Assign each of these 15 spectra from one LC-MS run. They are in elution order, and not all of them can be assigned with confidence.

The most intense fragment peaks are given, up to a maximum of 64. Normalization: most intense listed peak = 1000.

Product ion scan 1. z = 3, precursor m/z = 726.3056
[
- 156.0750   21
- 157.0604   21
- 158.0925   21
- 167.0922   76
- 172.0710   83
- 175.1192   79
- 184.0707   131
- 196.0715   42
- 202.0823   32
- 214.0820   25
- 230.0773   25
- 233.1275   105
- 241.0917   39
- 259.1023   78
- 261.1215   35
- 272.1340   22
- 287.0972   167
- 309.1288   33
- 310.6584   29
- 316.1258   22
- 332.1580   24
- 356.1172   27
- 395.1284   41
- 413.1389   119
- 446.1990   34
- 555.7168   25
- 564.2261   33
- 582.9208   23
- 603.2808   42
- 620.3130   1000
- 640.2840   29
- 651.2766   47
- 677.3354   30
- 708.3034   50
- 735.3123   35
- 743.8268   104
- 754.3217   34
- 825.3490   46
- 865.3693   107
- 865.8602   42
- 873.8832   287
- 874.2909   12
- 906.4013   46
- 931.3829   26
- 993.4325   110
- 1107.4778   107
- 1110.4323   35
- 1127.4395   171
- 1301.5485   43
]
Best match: GSGGGDPYANH[+57.0215]NSGGGDPYANR [75%]
What each peak is: 158.0925 [y1-NH3] | 172.0710 [int. GGG] | 175.1192 [y1] | 184.0707 [b3-H2O] | 202.0823 [b3] | 230.0773 [int. GGD] | 233.1275 [int. PY-CO] | 241.0917 [b4-H2O] | 259.1023 [b4] | 261.1215 [int. PY] | 272.1340 [y2-NH3] | 287.0972 [int. GGGD] | 309.1288 [int. NH[+57.0215]] | 310.6584 [y5^2] | 316.1258 [b5] | 332.1580 [int. PYA] | 413.1389 [b6-H2O] | 446.1990 [int. PYAN] | 603.2808 [y5-NH3] | 620.3130 [y5] | 640.2840 [int. PYANH[+57.0215]] | 651.2766 [y12^2] | 708.3034 [y13^2] | 735.3123 [y14-NH3^2] | 743.8268 [y14^2] | 754.3217 [int. PYANH[+57.0215]N] | 825.3490 [y15^2] | 865.3693 [y16-NH3^2] | 873.8832 [y16^2] | 906.4013 [y9] | 931.3829 [y17^2] | 993.4325 [y10] | 1107.4778 [y11] | 1301.5485 [y12]

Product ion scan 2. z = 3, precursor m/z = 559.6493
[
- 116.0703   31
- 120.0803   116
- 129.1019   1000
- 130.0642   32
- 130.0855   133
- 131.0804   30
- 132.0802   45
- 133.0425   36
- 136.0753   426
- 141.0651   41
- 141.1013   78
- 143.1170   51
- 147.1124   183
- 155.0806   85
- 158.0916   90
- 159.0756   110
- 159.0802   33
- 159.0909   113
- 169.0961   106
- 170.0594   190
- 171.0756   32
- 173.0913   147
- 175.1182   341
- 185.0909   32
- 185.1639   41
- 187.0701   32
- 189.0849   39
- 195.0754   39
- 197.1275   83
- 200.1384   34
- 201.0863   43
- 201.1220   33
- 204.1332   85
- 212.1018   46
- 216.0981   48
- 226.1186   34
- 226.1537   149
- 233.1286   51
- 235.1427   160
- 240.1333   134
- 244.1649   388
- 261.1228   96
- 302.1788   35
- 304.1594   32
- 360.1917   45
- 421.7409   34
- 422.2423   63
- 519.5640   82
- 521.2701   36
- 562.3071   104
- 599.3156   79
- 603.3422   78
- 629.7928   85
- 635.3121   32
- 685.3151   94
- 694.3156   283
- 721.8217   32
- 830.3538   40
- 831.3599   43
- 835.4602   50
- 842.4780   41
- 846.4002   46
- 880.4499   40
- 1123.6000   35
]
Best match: AEKPKP[+15.9949]PAPAAPYVPK [20%] or AEKPKPP[+15.9949]APAAPYVPK [20%]
The peaks do not settle the modification site.
What each peak is under the best match: 129.1019 [y1-H2O] | 130.0855 [y1-NH3] | 136.0753 [Y immonium] | 147.1124 [y1] | 173.0913 [a2] | 201.0863 [b2] | 226.1537 [y2-H2O] | 240.1333 [int. APA] | 244.1649 [y2] | 302.1788 [y5^2] | 360.1917 [int. PYV] | 421.7409 [y8^2] | 521.2701 [int. P[+15.9949]PAPAA] | 562.3071 [y11^2] | 599.3156 [int. PAAPYV] | 603.3422 [y5] | 835.4602 [b8] | 842.4780 [y8] | 1123.6000 [y11]

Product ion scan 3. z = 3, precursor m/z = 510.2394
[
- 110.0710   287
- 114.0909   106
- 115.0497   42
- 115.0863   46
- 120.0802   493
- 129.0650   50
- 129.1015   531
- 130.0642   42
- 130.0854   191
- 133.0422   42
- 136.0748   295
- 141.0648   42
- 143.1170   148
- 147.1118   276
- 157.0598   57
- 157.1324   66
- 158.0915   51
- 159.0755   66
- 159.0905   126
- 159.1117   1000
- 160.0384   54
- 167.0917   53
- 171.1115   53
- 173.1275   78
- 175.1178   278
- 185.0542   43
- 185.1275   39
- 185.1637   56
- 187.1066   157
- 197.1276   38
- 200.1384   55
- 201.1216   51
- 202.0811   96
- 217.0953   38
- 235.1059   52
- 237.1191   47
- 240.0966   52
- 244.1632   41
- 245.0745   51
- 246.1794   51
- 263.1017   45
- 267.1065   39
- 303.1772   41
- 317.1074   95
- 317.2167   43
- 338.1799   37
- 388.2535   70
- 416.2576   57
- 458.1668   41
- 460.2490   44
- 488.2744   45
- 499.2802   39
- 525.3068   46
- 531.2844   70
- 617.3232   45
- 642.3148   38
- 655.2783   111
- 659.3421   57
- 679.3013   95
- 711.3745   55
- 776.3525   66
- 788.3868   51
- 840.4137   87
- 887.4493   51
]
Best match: SVSNDWEE[+57.0215]HAAVK [75%] or SVSNDWEEH[+57.0215]AAVK [10%]
The peaks do not settle the modification site.
What each peak is under the best match: 110.0710 [H immonium] | 129.1015 [y1-H2O] | 130.0854 [y1-NH3] | 147.1118 [y1] | 159.0905 [W immonium] | 159.1117 [y3^2] | 187.1066 [b2] | 246.1794 [y2] | 317.1074 [int. SND] | 317.2167 [y3] | 388.2535 [y4] | 525.3068 [y5] | 711.3745 [y6] | 840.4137 [y7]

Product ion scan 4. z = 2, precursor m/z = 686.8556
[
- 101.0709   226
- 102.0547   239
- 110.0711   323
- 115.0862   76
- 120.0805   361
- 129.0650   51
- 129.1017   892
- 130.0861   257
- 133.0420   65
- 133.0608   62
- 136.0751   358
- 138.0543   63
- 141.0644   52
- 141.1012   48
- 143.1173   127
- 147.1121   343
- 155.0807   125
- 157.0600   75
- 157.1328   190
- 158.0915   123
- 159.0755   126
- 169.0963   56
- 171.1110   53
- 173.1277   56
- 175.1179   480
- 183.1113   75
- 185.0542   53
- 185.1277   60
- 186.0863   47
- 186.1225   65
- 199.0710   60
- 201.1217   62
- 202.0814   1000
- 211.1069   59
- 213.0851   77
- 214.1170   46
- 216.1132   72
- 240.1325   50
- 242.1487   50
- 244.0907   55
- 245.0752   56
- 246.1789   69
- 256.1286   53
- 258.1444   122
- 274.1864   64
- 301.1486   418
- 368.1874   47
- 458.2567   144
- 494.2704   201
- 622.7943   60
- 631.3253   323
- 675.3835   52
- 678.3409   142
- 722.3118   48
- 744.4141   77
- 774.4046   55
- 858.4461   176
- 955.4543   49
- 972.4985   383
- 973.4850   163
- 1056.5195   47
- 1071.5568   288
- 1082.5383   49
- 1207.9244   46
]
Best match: SNVVNNLHGYVR as its M+1 isotope [90%]
Intensity explained: 45%
What each peak is: 110.0711 [H immonium] | 136.0751 [Y immonium] | 158.0915 [y1-NH3] | 175.1179 [y1] | 185.0542 [b2-NH3] | 186.1225 [int. NV-CO] | 202.0814 [b2] | 214.1170 [int. NV] | 274.1864 [y2] | 301.1486 [b3] | 494.2704 [y4] | 631.3253 [y5] | 744.4141 [y6] | 858.4461 [y7] | 972.4985 [y8] | 1071.5568 [y9]

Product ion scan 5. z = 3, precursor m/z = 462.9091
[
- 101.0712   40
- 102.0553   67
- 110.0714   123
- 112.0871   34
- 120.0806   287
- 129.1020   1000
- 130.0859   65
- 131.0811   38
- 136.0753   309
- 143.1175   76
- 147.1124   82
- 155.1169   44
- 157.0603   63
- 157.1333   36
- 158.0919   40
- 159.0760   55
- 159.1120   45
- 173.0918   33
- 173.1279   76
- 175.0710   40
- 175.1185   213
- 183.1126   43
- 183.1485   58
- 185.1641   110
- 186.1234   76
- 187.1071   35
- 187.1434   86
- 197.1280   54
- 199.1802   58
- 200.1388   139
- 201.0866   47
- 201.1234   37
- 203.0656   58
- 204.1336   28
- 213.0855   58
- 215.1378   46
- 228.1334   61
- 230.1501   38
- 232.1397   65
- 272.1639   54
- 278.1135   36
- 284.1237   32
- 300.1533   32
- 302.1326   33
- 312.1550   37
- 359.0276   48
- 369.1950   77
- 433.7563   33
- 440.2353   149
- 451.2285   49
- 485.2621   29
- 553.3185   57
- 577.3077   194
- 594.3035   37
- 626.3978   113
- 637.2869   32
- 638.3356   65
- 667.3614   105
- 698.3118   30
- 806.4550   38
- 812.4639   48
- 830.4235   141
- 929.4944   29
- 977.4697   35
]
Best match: [+57.0215]-VAETVYNIAHGR [70%]
What each peak is: 102.0553 [E immonium] | 110.0714 [H immonium] | 112.0871 [R-NH3 immonium] | 129.1020 [a1] | 136.0753 [Y immonium] | 158.0919 [y1-NH3] | 173.0918 [int. AE-CO] | 173.1279 [int. TV-CO] | 175.1185 [y1] | 183.1126 [int. TV-H2O] | 200.1388 [a2] | 201.0866 [int. AE] | 201.1234 [int. TV] | 228.1334 [b2] | 232.1397 [y2] | 278.1135 [int. YN] | 284.1237 [int. AET-H2O] | 302.1326 [int. AET] | 369.1950 [y3] | 440.2353 [y4] | 553.3185 [y5] | 667.3614 [y6] | 830.4235 [y7] | 929.4944 [y8]

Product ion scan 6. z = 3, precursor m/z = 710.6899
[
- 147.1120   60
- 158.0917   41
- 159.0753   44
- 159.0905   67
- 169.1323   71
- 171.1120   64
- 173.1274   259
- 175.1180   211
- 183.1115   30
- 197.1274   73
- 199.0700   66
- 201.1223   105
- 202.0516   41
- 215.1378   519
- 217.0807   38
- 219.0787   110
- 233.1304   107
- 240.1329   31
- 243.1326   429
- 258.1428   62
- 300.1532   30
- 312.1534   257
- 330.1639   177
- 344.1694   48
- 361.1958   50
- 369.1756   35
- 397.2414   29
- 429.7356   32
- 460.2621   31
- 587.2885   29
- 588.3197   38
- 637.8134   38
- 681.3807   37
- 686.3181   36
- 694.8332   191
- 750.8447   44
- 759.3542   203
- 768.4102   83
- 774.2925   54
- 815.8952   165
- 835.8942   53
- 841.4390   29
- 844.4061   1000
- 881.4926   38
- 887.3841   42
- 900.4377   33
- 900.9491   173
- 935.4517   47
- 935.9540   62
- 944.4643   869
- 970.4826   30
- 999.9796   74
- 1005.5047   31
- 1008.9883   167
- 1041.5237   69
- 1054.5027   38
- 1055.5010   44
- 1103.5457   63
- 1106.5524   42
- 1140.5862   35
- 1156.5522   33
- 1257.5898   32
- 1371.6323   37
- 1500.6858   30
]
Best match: LESIGLENTE[+57.0215]ENRQVWR [65%] or LESIGLENTEE[+57.0215]NRQVWR [10%]
The peaks do not settle the modification site.
What each peak is under the best match: 158.0917 [y1-NH3] | 159.0905 [W immonium] | 171.1120 [int. IG] | 173.1274 [int. SI-CO] | 175.1180 [y1] | 183.1115 [int. SI-H2O] | 199.0700 [int. ES-H2O] | 201.1223 [int. SI] | 215.1378 [a2] | 217.0807 [int. ES] | 240.1329 [int. SIG-H2O] | 243.1326 [b2] | 258.1428 [int. SIG] | 300.1532 [int. GLE] | 312.1534 [b3-H2O] | 330.1639 [b3] | 344.1694 [y2-NH3] | 361.1958 [y2] | 429.7356 [y6^2] | 460.2621 [y3] | 587.2885 [y8^2] | 588.3197 [y4] | 637.8134 [y9^2] | 686.3181 [y10-NH3^2] | 694.8332 [y10^2] | 750.8447 [y11-NH3^2] | 759.3542 [y11^2] | 815.8952 [y12^2] | 835.8942 [b14^2] | 841.4390 [y6-NH3] | 844.4061 [y13^2] | 900.9491 [y14^2] | 935.4517 [y15-H2O^2] | 935.9540 [y15-NH3^2] | 944.4643 [y15^2] | 970.4826 [y7-NH3] | 999.9796 [y16-H2O^2] | 1008.9883 [y16^2] | 1156.5522 [y8-NH3] | 1257.5898 [y9-NH3] | 1371.6323 [y10-NH3] | 1500.6858 [y11-NH3]

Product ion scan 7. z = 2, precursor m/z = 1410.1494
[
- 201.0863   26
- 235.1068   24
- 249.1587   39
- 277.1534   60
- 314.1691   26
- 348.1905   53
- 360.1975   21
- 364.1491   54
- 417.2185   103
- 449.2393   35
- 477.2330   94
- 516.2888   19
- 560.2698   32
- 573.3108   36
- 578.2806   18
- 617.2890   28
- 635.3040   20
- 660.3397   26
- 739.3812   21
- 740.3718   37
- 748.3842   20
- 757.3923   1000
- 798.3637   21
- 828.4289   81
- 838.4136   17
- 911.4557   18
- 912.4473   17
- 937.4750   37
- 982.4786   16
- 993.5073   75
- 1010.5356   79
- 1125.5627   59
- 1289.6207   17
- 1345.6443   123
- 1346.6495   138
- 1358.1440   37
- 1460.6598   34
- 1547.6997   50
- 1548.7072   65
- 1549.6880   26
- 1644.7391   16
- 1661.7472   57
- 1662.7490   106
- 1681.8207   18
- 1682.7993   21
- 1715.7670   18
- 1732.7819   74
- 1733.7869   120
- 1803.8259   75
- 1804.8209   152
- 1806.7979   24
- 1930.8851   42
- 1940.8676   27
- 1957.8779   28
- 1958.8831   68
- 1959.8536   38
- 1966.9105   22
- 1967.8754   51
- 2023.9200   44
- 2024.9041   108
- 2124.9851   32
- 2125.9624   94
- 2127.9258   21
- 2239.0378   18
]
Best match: no confident match

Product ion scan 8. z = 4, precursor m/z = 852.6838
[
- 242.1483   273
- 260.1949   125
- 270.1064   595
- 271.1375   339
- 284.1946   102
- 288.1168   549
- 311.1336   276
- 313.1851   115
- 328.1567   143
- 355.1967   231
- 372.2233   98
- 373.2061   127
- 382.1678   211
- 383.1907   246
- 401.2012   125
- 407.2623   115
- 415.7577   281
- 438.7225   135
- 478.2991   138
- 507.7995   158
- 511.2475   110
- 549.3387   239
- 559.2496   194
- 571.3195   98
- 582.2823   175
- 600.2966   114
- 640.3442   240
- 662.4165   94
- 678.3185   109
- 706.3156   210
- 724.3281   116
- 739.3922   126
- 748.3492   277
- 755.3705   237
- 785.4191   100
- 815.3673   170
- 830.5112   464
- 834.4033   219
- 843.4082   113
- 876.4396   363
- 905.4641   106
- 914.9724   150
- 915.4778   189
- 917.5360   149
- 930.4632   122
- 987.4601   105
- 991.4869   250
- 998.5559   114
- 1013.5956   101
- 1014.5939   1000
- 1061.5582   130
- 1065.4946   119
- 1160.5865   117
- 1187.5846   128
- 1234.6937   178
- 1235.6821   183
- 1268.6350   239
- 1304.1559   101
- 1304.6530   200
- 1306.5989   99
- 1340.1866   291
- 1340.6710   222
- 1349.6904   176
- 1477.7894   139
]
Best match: ESALQAQAASEYQSIHDVKDGYPSPAIAAFLK as its M+2 isotope [99%]
Intensity explained: 58%
What each peak is: 242.1483 [int. LQ] | 260.1949 [y2] | 270.1064 [b3-H2O] | 271.1375 [int. AQA] | 288.1168 [b3] | 313.1851 [int. ALQ] | 328.1567 [int. QAQ] | 373.2061 [a4] | 383.1907 [b4-H2O] | 401.2012 [b4] | 407.2623 [y3] | 415.7577 [y8^2] | 478.2991 [y4] | 507.7995 [y10^2] | 511.2475 [b5-H2O] | 549.3387 [y5] | 571.3195 [int. PAIAAF] | 582.2823 [b6-H2O] | 600.2966 [b6] | 662.4165 [y6] | 739.3922 [y14^2] | 830.5112 [y8] | 914.9724 [y17^2] | 915.4778 [y17^2 isotope] | 917.5360 [y9] | 1014.5939 [y10] | 1160.5865 [y21^2] | 1234.6937 [y12] | 1268.6350 [y23^2] | 1304.1559 [y24^2] | 1304.6530 [y24^2 isotope] | 1349.6904 [y13] | 1477.7894 [y14]

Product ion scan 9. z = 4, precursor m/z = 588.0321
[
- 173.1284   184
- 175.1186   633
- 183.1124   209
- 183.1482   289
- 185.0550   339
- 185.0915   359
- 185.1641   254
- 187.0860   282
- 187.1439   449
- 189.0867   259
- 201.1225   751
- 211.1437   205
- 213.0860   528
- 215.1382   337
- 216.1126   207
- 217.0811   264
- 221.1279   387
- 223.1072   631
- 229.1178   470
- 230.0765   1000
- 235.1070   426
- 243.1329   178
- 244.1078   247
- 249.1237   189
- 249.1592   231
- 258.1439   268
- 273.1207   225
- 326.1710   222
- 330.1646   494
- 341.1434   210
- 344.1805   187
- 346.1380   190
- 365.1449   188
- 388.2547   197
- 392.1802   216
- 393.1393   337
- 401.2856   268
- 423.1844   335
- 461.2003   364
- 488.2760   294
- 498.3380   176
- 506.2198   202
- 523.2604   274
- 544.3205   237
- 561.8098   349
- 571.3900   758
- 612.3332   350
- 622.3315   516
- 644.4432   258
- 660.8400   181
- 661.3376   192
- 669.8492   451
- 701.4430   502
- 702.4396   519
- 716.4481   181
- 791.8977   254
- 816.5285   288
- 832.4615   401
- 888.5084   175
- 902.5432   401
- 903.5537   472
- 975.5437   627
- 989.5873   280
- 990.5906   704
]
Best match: N[+0.9840]NYLDFGWDTFSEDKKLQK [55%] or NN[+0.9840]YLDFGWDTFSEDKKLQK [45%]
The peaks do not settle the modification site.
What each peak is under the best match: 230.0765 [b2] | 258.1439 [y2-NH3] | 365.1449 [a3] | 388.2547 [y3] | 392.1802 [int. YLD] | 393.1393 [b3] | 488.2760 [y8^2] | 498.3380 [y4-H2O] | 506.2198 [b4] | 561.8098 [y9^2] | 612.3332 [y10^2] | 644.4432 [y5] | 660.8400 [y11-H2O^2] | 661.3376 [y11-NH3^2] | 669.8492 [y11^2] | 888.5084 [y7] | 975.5437 [y8]

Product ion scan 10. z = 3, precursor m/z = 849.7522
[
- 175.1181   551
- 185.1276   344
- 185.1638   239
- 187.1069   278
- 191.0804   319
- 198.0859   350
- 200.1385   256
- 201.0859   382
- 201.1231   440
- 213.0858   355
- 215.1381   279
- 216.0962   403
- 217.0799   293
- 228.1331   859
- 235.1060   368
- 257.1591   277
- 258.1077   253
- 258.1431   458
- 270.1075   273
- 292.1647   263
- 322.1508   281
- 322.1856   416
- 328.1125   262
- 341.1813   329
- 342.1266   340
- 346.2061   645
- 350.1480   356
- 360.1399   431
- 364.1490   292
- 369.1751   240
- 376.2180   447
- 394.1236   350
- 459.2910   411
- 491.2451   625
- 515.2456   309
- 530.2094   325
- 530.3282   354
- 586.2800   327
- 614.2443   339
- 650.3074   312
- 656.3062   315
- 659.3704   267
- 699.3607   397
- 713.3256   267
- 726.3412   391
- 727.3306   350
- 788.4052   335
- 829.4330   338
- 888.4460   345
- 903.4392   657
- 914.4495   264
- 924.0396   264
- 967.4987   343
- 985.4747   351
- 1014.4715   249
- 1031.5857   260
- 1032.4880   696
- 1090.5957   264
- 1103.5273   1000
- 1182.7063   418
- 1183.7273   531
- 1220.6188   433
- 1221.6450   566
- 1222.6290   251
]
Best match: QSEASGALKEAADALAEDEEALAQK as its M+2 isotope [90%]
Intensity explained: 33%
What each peak is: 198.0859 [b2-H2O] | 216.0962 [b2] | 257.1591 [y5-NH3^2] | 258.1077 [int. AAD] | 258.1431 [y2-NH3] | 328.1125 [b3-NH3] | 346.2061 [y3] | 459.2910 [y4] | 530.3282 [y5] | 614.2443 [b7-NH3] | 656.3062 [b14-H2O^2] | 659.3704 [y6] | 726.3412 [b8-H2O] | 727.3306 [b8-NH3] | 788.4052 [y7] | 903.4392 [y8] | 1014.4715 [y9-H2O] | 1032.4880 [y9] | 1103.5273 [y10]

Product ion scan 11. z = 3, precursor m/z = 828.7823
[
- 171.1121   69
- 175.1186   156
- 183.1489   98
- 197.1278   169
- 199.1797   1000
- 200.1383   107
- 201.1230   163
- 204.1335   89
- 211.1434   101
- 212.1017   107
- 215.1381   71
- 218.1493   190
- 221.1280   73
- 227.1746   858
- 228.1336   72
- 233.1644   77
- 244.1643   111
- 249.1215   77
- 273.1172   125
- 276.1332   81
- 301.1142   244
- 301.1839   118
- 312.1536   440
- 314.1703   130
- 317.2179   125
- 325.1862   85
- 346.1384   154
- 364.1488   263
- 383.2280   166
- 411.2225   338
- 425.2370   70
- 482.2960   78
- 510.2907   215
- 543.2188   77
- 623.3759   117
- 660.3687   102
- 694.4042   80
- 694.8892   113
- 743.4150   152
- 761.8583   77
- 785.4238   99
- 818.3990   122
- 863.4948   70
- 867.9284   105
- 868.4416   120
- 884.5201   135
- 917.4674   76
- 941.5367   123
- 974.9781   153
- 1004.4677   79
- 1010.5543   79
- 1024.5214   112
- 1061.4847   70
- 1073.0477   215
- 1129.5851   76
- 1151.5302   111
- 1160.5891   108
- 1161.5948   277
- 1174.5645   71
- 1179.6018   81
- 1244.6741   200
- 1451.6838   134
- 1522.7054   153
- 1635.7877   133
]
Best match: LILPVDVVLAD[+57.0215]KFDNDANSAVAK [55%] or LILPVDVVLADK[+57.0215]FDNDANSAVAK [15%]
The peaks do not settle the modification site.
What each peak is under the best match: 171.1121 [int. AV] | 183.1489 [int. LP-CO] | 197.1278 [int. PV] | 199.1797 [a2] | 200.1383 [y2-H2O] | 201.1230 [y2-NH3] | 211.1434 [int. LP] | 218.1493 [y2] | 227.1746 [b2] | 273.1172 [int. ANS] | 301.1142 [int. NDA] | 312.1536 [int. PVD] | 314.1703 [int. VDV] | 317.2179 [y3] | 411.2225 [int. PVDV] | 425.2370 [int. LPVD] | 510.2907 [int. PVDVV] | 623.3759 [int. PVDVVL] | 660.3687 [y7] | 761.8583 [y14^2] | 818.3990 [y15^2] | 867.9284 [y16^2] | 917.4674 [y17^2] | 974.9781 [y18^2] | 1004.4677 [y10] | 1024.5214 [y19^2] | 1073.0477 [y20^2] | 1129.5851 [y21^2] | 1151.5302 [y11] | 1451.6838 [y13] | 1522.7054 [y14] | 1635.7877 [y15]

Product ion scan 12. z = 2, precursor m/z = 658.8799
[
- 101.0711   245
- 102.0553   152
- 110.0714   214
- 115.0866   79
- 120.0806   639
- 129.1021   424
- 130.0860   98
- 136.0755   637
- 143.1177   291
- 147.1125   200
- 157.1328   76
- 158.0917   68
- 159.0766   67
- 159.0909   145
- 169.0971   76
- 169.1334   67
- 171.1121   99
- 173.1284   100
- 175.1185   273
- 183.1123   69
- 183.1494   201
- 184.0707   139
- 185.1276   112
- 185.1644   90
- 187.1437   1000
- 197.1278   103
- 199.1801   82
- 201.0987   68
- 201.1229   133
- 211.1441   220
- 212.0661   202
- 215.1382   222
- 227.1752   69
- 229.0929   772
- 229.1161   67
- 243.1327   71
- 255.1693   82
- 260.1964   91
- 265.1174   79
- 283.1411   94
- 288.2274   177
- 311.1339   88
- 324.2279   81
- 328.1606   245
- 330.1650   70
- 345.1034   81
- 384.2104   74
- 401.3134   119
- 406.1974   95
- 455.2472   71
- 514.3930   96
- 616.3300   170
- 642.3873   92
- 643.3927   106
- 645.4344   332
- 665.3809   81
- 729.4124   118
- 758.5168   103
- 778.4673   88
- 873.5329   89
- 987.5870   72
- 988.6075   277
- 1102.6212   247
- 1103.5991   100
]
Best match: NNVPLLYEILK as its M+1 isotope [90%]
Intensity explained: 35%
What each peak is: 102.0553 [E immonium] | 129.1021 [y1-H2O] | 130.0860 [y1-NH3] | 136.0755 [Y immonium] | 147.1125 [y1] | 201.0987 [a2] | 212.0661 [b2-NH3] | 229.0929 [b2] | 260.1964 [y2] | 311.1339 [b3-NH3] | 324.2279 [int. PLL] | 328.1606 [b3] | 406.1974 [int. LYE] | 616.3300 [int. PLLYE] | 665.3809 [y5] | 729.4124 [int. PLLYEI] | 778.4673 [y6] | 988.6075 [y8]

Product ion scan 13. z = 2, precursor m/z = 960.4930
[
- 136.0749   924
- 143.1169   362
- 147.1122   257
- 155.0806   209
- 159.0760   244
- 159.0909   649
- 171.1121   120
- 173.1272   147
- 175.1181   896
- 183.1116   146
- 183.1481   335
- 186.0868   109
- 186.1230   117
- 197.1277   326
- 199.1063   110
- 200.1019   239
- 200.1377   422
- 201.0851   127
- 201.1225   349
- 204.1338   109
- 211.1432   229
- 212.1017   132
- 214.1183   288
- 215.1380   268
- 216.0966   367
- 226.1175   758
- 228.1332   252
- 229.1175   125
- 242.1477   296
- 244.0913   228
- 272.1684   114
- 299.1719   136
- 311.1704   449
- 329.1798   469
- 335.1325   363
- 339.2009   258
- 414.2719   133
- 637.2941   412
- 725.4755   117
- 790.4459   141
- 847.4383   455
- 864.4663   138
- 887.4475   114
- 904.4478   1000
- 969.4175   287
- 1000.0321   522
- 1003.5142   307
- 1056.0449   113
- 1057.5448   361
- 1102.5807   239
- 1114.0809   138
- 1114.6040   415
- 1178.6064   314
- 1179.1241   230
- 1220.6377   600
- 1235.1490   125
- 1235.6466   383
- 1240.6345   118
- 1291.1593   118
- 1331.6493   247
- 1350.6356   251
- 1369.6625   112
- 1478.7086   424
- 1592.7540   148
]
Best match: LTNIFGGDVVGPLGGGFD[+57.0215]K [70%]
What each peak is: 147.1122 [y1] | 197.1277 [b2-H2O] | 215.1380 [b2] | 228.1332 [int. LGG] | 311.1704 [b3-H2O] | 329.1798 [b3] | 637.2941 [y6] | 904.4478 [y9] | 1003.5142 [y10] | 1102.5807 [y11] | 1331.6493 [y14] | 1478.7086 [y15]

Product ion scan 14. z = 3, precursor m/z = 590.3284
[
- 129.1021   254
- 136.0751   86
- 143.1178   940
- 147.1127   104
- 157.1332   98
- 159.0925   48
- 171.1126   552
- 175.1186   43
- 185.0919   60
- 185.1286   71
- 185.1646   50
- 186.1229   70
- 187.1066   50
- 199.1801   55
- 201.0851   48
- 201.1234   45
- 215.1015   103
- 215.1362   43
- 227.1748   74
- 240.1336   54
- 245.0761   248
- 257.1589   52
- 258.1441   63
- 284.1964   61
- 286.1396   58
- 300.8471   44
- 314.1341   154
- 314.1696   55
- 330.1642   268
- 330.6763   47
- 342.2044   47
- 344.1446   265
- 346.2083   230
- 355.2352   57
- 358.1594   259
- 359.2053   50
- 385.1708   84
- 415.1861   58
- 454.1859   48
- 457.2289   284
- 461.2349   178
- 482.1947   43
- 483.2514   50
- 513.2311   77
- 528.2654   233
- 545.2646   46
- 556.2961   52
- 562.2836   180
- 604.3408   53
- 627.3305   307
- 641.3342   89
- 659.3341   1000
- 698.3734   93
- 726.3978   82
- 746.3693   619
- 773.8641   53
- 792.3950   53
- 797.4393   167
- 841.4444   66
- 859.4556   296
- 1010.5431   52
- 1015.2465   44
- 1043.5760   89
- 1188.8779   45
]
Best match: AVVDELVALLSPTDAQK [75%]
What each peak is: 129.1021 [y1-H2O] | 143.1178 [a2] | 147.1127 [y1] | 157.1332 [int. AL-CO] | 171.1126 [b2] | 185.0919 [int. SP] | 185.1286 [int. AL] | 187.1066 [int. VD-CO] | 199.1801 [int. LL-CO] | 201.1234 [int. LS] | 215.1015 [int. VD] | 227.1748 [int. LL] | 245.0761 [int. DE] | 257.1589 [y2-H2O] | 258.1441 [y2-NH3] | 284.1964 [int. LVA] | 286.1396 [int. SPT] | 314.1341 [int. PTD] | 314.1696 [int. VVD] | 342.2044 [int. ELV] | 344.1446 [int. VDE] | 346.2083 [y3] | 358.1594 [int. DEL] | 385.1708 [int. PTDA] | 457.2289 [int. VDEL] | 461.2349 [y4] | 513.2311 [int. PTDAQ] | 562.2836 [y5] | 627.3305 [b6] | 659.3341 [y6] | 726.3978 [b7] | 746.3693 [y7] | 797.4393 [b8] | 841.4444 [y8-H2O] | 859.4556 [y8] | 1043.5760 [y10]

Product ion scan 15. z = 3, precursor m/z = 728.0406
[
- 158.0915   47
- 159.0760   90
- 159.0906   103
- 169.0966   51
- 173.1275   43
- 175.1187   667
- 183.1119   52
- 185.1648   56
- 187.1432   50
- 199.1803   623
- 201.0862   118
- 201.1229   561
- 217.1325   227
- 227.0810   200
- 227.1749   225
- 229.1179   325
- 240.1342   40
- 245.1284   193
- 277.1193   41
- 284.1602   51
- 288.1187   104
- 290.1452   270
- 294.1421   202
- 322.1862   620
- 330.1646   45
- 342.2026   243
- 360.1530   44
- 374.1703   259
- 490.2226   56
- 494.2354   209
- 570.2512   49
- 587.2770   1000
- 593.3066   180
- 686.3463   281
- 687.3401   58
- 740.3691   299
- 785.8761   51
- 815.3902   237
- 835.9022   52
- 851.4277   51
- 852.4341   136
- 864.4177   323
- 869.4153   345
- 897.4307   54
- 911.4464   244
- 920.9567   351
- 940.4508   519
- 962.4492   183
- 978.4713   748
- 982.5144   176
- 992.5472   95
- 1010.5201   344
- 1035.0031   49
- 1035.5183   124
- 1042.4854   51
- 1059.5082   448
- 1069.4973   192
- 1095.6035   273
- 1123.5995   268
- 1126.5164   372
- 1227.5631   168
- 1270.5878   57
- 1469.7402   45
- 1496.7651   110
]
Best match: LIDLGTFEVIPFEVPAEDR + a sodium ion in place of a proton (+21.982 Da) (site open) [90%]
What each peak is: 158.0915 [y1-NH3] | 159.0760 [int. GT] | 169.0966 [int. PA] | 175.1187 [y1] | 199.1803 [a2] | 201.0862 [int. AE] | 201.1229 [int. ID-CO] | 217.1325 [int. PF-CO] | 227.1749 [b2] | 229.1179 [int. ID] | 245.1284 [int. PF] | 277.1193 [int. FE] | 290.1452 [y2] | 294.1421 [y5^2] | 342.2026 [b3] | 374.1703 [int. PFE] | 490.2226 [y4] | 570.2512 [y5-NH3] | 587.2770 [y5] | 686.3463 [y6] | 815.3902 [y7] | 835.9022 [y14^2] | 864.4177 [y15^2] | 911.4464 [b8] | 920.9567 [y16^2] | 962.4492 [y8] | 978.4713 [y17^2] | 982.5144 [a9] | 1010.5201 [b9] | 1035.0031 [y18^2] | 1042.4854 [y9-NH3] | 1059.5082 [y9] | 1095.6035 [a10] | 1123.5995 [b10] | 1496.7651 [b13]

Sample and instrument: The sample material stems from Phaeodactylum tricornutum. Recorded for this sample: material: cells. Cleaved with trypsin. Spectra from Q Exactive Plus.